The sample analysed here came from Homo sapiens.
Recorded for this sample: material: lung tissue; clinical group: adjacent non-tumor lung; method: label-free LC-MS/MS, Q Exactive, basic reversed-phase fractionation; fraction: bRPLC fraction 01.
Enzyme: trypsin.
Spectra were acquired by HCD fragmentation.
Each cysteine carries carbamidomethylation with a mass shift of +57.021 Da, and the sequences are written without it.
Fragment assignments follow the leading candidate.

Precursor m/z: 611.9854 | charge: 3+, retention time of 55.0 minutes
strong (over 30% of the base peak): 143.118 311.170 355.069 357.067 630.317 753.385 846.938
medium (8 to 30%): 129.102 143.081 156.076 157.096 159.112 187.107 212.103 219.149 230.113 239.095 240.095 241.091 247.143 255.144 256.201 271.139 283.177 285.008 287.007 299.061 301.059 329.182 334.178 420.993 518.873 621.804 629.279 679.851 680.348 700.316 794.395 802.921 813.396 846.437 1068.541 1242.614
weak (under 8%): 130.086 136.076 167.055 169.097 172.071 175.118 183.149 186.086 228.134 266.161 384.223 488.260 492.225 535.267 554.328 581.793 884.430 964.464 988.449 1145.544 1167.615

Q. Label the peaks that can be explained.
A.
175.118: y1
794.395: y7
581.793: y10^2+
630.317: y11^2+
679.851: y12^2+
753.385: y13^2+
802.921: y14^2+
846.437: y15^2+
143.081: b1
230.113: b2
329.182: b3
255.144: y2-NH3
1145.544: y10-NH3
621.804: y11-NH3^2+
212.103: b2-H2O
311.170: b3-H2O
334.178: internal SVF
680.348: y12^2+ isotope
846.938: y15^2+ isotope

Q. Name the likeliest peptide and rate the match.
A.
1. [Carbamyl]-VSVFVPPRDGFFGNPR	99%

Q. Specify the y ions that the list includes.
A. y1, y7, y10, y11, y12, y13, y14 and y15.